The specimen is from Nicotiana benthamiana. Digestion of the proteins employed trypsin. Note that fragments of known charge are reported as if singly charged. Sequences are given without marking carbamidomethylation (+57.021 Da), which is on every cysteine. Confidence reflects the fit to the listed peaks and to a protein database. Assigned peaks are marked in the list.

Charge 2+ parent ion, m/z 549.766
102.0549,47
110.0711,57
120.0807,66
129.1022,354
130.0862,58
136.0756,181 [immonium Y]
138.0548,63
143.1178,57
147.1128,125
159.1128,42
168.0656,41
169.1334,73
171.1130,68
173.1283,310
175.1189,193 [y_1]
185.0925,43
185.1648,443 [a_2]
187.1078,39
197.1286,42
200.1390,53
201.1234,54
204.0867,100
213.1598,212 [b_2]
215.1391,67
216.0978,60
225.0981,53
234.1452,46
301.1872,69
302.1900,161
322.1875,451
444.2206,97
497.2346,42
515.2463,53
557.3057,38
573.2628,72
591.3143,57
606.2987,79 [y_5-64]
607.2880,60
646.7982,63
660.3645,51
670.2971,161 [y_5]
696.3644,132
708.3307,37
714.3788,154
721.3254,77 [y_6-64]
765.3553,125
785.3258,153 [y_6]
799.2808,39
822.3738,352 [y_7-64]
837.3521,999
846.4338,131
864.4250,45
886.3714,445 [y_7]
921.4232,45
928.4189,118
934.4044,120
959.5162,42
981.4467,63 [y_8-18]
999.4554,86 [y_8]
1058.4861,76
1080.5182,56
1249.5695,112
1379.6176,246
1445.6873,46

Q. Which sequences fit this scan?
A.
#1 VLTN(deam)GYQM(ox)R, probability 99%

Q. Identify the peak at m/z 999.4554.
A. Identity of m/z 999.4554: y_8 - the last 8 residues (LTNGYQMR), charge 1+.